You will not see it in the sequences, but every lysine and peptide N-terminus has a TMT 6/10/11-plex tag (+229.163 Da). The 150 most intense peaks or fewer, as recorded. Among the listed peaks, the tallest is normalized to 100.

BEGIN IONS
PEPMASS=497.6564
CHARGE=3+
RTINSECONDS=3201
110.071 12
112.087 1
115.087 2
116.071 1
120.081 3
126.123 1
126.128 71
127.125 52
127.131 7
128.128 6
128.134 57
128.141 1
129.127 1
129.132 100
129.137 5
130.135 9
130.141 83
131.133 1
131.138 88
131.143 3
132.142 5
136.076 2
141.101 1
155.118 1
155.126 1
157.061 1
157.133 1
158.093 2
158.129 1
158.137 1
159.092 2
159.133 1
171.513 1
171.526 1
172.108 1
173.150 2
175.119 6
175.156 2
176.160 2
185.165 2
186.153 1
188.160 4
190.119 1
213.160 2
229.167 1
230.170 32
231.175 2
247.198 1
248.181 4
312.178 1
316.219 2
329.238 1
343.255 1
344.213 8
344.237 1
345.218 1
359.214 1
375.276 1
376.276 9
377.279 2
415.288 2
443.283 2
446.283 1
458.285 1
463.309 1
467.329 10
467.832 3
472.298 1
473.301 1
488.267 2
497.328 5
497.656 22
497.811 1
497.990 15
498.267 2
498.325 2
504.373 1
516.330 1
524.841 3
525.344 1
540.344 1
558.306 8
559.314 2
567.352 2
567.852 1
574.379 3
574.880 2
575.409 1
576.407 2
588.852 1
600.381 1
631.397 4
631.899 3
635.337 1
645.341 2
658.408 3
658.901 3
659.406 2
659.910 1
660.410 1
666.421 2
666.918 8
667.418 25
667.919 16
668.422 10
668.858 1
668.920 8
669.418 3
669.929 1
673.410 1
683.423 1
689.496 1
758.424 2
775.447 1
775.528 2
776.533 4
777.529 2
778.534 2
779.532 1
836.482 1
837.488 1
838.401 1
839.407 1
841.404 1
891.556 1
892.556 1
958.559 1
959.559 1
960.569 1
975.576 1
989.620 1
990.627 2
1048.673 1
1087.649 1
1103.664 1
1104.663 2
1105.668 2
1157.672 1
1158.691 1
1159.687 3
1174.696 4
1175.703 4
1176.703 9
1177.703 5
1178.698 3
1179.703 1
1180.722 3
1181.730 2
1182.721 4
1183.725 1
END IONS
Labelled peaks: 376.28 y1 +K | 467.33 y4++ +SLK | 1048.67 y5 +D | 524.84 y5++ | 574.38 y6++ +V | 344.21 b1 +N | 443.28 b2 +V | 558.31 b3 +D | 645.34 b4 +S | 758.42 b5 +L | 516.33 y5-NH3++ | 316.22 a1 | 415.29 a2 | 497.66 p+++ | 230.17 intact tag | 126.12 tag reporter | 126.13 tag reporter | 127.13 tag reporter | 127.13 tag reporter | 128.13 tag reporter | 128.13 tag reporter | 128.14 tag reporter | 129.13 tag reporter | 129.13 tag reporter | 129.14 tag reporter | 130.14 tag reporter | 130.14 tag reporter | 131.13 tag reporter | 131.14 tag reporter | 131.14 tag reporter | 132.14 tag reporter iso1 | 231.18 intact tag iso1 | 345.22 b1 iso1 | 377.28 y1 iso1 | 467.83 y4++ iso1 | 497.99 p+++ iso1 | 498.33 p+++ iso2 | 525.34 y5++ iso1 | 559.31 b3 iso1 | 574.88 y6++ iso1
First choice: NVDSLKK
Chance of being right: 0.99
Competing matches: none
Mods: only the fixed ones; Calculated mass: 1489.9437 Da; Intensity explained: 71%; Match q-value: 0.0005; Taxon: Homo sapiens; Order not shown by the fragments: none

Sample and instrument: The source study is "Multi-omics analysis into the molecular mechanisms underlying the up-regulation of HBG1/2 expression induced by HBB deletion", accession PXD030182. The sample was sourced from Homo sapiens. The sample: strain: HUDEP2; material: cells; mixed conditions: wild type and HBB knockout. Digestion enzyme: trypsin. Recorded with HCD fragmentation (instrument: LTQ Orbitrap).